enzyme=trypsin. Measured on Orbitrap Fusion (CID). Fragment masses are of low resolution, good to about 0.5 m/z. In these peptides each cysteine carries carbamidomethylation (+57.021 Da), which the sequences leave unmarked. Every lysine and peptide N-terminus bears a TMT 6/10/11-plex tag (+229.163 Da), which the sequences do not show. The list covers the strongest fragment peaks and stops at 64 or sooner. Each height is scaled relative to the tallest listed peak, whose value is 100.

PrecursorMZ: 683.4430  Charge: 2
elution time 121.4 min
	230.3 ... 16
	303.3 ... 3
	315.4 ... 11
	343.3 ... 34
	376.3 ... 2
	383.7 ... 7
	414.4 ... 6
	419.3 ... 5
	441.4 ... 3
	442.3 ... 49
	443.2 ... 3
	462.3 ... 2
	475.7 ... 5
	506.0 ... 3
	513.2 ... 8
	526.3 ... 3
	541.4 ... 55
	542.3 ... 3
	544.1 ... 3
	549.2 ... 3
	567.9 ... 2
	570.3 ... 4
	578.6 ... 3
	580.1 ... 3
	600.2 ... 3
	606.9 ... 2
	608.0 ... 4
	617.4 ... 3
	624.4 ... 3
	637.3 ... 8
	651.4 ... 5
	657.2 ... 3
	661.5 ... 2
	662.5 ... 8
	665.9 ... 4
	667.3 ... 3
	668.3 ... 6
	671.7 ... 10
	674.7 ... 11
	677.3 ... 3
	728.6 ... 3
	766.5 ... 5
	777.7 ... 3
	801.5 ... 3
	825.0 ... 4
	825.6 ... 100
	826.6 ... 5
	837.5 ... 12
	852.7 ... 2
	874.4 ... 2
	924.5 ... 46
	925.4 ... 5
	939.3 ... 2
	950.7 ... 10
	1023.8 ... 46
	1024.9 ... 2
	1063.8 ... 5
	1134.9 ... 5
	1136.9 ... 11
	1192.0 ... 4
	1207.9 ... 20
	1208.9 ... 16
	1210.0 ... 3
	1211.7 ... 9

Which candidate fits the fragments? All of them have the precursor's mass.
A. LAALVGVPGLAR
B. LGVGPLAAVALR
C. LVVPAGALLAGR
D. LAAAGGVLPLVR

Final answer: C, LVVPAGALLAGR. b and y ions matched: 7 for A, 6 for B, 16 for C and 5 for D.

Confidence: 99%
Ions assigned:
303.3 → y3
315.4 → a1
343.3 → b1
414.4 → a2
442.3 → b2
443.2 → b2 iso1
541.4 → b3
542.3 → b3 iso1
674.7 → precursor-H2O 2+
728.6 → y8
766.5 → b6
825.6 → y9
826.6 → y9 iso1
837.5 → b7
924.5 → y10
925.4 → y10 iso1
950.7 → b8
1023.8 → y11
1024.9 → y11 iso1
1063.8 → b9
1134.9 → b10